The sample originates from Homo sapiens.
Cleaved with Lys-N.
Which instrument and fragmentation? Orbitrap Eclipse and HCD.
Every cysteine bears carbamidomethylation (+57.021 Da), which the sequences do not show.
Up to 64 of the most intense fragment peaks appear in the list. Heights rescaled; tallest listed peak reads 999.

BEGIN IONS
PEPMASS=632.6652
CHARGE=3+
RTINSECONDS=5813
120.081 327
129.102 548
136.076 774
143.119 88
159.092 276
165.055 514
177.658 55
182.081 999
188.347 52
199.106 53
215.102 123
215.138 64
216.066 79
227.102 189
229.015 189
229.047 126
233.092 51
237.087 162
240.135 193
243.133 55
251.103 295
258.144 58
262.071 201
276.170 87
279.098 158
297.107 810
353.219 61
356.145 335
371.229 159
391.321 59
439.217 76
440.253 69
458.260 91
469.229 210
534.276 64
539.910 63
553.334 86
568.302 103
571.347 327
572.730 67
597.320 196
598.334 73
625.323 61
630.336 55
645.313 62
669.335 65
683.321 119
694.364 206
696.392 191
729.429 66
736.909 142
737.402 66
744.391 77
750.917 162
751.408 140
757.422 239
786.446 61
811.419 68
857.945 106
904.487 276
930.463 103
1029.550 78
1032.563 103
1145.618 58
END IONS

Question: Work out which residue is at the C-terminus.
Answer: Tyrosine [Y].

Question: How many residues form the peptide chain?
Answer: A total of 15 residues.

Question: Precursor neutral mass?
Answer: The expression (m/z − 1.00728) × 3 evaluates to 1894.974 Da.

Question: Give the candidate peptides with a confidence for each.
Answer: KEISLWFKPEELVDY (very high)

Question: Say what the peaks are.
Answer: immonium F (120.081) | immonium Y (136.076) | immonium W (159.092) | y1 (182.081) | int(PE-CO) (199.106) | int(VD) (215.102) | int(EI-CO) (215.138) | int(PE) (227.102) | b2-H2O (240.135) | int(EI) (243.133) | b2 (258.144) | int(FK) (276.170) | y2-H2O (279.098) | y2 (297.107) | b3-H2O (353.219) | int(PEE) (356.145) | b3 (371.229) | b4-H2O (440.253) | b4 (458.260) | int(PEEL) (469.229) | b5-H2O (553.334) | b5 (571.347) | int(PEELVD) (683.321) | b11 2+ (694.364) | a6 (729.429) | b6 (757.422) | y13-NH3 2+ (811.419) | b14 2+ (857.945) | b7 (904.487)

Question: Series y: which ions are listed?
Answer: y1 and y2.

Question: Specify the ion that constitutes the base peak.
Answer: m/z 182.081, ion y1, the last residue (Y), charge 1+.